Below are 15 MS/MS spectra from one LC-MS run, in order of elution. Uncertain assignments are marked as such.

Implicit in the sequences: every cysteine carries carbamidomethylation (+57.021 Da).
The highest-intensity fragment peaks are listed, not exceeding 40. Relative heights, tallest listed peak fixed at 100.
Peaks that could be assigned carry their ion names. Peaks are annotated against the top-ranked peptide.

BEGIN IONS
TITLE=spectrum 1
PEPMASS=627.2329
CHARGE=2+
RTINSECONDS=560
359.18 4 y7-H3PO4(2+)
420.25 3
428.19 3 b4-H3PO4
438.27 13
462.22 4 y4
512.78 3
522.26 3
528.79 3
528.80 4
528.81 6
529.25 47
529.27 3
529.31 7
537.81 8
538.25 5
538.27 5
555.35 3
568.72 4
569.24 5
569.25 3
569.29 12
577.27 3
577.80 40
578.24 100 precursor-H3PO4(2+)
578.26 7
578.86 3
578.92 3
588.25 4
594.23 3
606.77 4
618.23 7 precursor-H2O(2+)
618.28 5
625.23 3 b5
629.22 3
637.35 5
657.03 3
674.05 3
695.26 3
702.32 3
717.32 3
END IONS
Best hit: RS(ph)DSVS(ph)ASER - 0.40; else RSDS(ph)VS(ph)ASER - 0.25; else RS(ph)DSVSAS(ph)ER - 0.15; else RSDS(ph)VSAS(ph)ER - 0.10

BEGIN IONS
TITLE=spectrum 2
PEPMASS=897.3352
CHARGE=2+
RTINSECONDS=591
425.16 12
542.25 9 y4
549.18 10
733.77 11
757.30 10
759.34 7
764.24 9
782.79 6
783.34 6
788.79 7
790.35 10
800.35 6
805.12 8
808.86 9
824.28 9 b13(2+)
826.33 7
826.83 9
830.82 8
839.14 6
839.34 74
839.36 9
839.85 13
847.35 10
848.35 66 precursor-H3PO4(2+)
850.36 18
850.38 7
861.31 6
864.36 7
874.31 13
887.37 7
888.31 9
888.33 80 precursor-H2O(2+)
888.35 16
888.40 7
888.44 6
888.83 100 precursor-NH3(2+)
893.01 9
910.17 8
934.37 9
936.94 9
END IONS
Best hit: ETS(ph)VSKEDT(ph)DHEEK - 0.20; else ETSVS(ph)KEDT(ph)DHEEK - 0.15; else ETS(ph)VS(ph)KEDTDHEEK - 0.10; else ET(ph)SVS(ph)KEDTDHEEK - 0.05

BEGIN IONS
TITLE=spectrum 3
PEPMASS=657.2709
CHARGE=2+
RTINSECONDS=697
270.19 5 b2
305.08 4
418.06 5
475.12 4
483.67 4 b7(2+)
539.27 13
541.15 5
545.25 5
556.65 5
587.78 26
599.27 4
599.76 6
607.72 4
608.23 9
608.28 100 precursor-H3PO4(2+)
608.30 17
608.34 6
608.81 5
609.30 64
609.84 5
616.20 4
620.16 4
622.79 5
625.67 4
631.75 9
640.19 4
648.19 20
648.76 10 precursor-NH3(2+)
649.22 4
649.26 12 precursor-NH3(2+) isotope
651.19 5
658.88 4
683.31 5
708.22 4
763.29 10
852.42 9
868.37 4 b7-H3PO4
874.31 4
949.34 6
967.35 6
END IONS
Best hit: RLS(ph)Y(ph)NTASNK - 0.40; else RLSY(ph)NT(ph)ASNK - 0.10

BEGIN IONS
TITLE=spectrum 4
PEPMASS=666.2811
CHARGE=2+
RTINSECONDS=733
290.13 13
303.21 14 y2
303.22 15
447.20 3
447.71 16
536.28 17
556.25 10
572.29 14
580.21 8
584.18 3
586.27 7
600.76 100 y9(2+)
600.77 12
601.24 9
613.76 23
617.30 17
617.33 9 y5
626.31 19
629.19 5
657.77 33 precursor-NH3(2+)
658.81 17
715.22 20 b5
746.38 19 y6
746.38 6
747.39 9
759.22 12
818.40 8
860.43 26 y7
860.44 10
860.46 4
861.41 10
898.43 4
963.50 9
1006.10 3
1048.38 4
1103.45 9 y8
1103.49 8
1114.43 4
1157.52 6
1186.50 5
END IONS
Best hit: MPY(ph)NEAENKR - 0.99

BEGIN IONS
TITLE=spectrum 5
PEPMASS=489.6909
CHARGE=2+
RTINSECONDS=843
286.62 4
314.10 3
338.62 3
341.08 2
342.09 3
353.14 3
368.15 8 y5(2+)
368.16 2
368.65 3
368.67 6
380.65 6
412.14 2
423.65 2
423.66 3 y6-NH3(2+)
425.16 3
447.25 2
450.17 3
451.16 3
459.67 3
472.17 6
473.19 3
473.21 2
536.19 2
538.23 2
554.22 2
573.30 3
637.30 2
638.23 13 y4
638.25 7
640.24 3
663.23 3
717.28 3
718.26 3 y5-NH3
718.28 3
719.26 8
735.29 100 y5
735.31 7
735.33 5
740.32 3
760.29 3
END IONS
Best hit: DQPYGRY(ph) - 0.75; else DQPY(ph)GRY - 0.15

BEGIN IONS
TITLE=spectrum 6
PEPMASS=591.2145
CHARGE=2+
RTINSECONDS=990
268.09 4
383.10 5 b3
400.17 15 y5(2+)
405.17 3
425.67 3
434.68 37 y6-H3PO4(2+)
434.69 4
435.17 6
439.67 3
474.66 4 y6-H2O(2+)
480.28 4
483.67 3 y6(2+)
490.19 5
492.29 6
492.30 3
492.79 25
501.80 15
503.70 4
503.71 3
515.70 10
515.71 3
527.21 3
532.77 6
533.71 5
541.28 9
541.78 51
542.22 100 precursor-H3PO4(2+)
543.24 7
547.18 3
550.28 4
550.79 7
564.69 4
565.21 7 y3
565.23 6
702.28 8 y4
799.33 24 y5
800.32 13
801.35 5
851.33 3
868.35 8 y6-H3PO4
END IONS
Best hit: SQS(ph)PHY(ph)FR - 0.99

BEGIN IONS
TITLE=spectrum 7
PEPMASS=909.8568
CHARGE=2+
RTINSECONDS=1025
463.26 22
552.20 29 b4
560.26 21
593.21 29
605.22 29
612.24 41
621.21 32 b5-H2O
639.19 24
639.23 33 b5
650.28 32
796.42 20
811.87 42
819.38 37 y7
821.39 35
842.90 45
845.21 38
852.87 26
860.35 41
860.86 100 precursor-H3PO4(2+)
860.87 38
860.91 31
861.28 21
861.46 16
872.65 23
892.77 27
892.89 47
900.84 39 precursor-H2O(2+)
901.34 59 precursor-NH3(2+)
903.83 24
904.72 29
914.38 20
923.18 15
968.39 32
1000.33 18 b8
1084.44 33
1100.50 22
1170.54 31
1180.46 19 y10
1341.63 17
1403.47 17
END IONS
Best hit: RNS(ph)NSPPS(ph)PSSMNQR - 0.40; else RNS(ph)NS(ph)PPSPSSMNQR - 0.10; else RNSNS(ph)PPS(ph)PSSMNQR - 0.05

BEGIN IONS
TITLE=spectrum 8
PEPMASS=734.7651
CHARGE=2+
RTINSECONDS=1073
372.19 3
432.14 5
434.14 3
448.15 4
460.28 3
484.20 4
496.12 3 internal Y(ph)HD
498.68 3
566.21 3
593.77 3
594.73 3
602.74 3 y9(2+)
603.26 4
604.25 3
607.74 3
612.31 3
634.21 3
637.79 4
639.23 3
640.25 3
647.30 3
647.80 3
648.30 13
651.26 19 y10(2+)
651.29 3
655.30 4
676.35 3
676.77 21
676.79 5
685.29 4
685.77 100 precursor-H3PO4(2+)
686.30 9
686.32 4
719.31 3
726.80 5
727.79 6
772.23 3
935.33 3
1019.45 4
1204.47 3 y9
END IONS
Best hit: S(ph)PSQY(ph)HDFAEK - 0.55

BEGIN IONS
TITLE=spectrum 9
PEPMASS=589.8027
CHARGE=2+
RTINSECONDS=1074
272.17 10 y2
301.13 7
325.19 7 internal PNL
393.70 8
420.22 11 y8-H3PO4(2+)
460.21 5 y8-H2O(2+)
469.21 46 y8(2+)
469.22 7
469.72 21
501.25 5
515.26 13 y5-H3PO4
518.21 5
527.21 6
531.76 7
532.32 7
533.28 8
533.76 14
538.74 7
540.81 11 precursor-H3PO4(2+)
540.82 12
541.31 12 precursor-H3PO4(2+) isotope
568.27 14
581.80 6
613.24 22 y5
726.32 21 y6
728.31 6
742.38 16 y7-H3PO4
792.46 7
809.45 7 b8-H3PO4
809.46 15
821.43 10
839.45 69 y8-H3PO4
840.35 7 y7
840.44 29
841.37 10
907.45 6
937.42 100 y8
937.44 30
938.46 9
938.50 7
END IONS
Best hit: IKPNLSSS(ph)PR - 0.90; else IKPNLSS(ph)SPR - 0.05

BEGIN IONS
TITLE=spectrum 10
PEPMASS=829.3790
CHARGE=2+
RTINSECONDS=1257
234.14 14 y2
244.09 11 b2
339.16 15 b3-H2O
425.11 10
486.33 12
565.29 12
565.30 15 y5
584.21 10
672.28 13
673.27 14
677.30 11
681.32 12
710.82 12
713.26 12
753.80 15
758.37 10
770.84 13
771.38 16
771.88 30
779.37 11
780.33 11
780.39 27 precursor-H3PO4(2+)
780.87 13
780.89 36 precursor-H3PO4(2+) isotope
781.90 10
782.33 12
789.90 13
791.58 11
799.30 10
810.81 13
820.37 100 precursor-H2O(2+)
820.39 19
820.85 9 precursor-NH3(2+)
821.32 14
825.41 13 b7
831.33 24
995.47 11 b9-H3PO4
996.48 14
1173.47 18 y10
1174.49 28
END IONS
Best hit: ENIKPNETS(ph)PSFSK - 0.80; else ENIKPNET(ph)SPSFSK - 0.10

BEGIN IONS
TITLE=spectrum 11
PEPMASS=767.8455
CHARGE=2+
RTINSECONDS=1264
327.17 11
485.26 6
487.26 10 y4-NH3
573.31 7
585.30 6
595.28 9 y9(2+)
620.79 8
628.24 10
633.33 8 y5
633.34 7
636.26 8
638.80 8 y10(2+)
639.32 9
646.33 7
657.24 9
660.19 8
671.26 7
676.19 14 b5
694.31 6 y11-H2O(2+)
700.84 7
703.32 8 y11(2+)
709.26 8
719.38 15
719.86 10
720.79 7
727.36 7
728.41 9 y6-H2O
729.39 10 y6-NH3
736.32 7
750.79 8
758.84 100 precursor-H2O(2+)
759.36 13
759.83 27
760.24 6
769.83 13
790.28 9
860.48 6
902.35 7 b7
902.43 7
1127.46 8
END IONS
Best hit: EESSY(ph)ILESNRK - 0.90

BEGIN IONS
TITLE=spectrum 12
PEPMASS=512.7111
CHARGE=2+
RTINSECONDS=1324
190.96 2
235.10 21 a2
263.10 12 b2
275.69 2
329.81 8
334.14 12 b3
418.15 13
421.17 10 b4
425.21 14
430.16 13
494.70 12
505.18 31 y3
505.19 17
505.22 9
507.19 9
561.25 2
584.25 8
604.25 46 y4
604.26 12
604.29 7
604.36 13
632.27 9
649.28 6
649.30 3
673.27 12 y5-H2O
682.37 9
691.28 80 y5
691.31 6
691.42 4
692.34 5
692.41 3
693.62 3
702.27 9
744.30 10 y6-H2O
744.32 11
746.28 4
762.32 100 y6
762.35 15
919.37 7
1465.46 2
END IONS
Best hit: DFASVY(ph)SR - 0.99

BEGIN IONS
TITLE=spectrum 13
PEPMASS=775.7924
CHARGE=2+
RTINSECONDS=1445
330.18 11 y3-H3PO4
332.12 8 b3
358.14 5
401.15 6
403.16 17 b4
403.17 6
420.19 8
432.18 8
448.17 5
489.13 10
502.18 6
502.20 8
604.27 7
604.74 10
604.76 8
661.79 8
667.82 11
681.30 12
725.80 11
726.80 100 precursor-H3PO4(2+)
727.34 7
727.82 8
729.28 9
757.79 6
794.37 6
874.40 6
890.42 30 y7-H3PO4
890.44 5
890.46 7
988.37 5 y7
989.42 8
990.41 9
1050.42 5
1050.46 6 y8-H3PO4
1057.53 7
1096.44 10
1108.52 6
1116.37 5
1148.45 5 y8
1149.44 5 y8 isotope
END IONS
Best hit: (pyro)-QGYACPYYHNS(ph)K - 0.90

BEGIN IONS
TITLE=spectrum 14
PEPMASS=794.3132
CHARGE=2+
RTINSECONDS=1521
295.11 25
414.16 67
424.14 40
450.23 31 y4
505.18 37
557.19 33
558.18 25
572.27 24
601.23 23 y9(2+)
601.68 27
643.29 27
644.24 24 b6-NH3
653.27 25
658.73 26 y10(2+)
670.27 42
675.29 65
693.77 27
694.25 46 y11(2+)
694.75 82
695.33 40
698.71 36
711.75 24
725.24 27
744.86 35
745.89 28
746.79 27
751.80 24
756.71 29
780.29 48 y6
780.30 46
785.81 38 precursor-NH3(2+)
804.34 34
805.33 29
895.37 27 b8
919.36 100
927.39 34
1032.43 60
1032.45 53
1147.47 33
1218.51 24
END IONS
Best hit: SLADCNFSY(ph)TSSR - 0.55; else SLADCNFS(ph)YTSSR - 0.30; else SLADCNFSYTS(ph)SR - 0.05

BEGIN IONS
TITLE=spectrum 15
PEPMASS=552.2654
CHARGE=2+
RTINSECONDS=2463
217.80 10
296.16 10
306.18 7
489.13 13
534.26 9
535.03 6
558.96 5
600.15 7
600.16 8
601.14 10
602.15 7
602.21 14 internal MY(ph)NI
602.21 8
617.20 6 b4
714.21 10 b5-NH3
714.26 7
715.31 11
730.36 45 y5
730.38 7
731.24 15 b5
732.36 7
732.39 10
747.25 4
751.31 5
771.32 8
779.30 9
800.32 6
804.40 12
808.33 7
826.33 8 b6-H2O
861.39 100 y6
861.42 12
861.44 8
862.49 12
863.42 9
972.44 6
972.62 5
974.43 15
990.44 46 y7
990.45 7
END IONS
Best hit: LEMY(ph)NILK - 0.99

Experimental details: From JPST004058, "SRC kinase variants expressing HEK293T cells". This sample is of Homo sapiens origin. Experimental condition: strain: HEK293T; material: cell lysate; extract: TiO2 phosphopeptide enrichment. Proteolysis was carried out with trypsin.